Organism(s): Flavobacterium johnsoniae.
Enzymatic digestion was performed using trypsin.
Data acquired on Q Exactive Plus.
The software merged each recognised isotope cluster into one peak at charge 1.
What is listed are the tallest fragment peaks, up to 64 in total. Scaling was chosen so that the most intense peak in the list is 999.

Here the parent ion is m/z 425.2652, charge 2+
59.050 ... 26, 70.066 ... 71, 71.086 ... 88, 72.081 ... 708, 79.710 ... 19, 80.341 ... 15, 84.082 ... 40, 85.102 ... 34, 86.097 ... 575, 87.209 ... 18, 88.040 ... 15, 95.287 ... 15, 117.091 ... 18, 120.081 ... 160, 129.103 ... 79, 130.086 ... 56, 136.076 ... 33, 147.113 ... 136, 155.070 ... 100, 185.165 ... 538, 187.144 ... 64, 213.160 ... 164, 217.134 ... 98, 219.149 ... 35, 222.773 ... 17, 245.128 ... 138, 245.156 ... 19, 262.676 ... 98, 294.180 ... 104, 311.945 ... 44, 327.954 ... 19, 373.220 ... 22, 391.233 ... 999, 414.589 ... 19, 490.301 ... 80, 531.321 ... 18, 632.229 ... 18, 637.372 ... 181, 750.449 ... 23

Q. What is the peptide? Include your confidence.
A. VLFVPFK, 99%

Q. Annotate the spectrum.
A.
y3 391.233
imm(V) 72.081
imm(L/I) 86.097
a2 185.165
y5 637.372
b2 213.160
imm(F) 120.081
internal PF 245.128
y1 147.113
y2 294.180
internal PF-CO 217.134
y4 490.301
y1-H2O 129.103
imm(P) 70.066
y1-NH3 130.086
imm(K-NH3) 84.082
y6 750.449
y3-H2O 373.220

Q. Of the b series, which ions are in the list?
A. b2.

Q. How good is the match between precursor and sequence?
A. The deviation from the calculated m/z of 425.2653 is -0.2 ppm.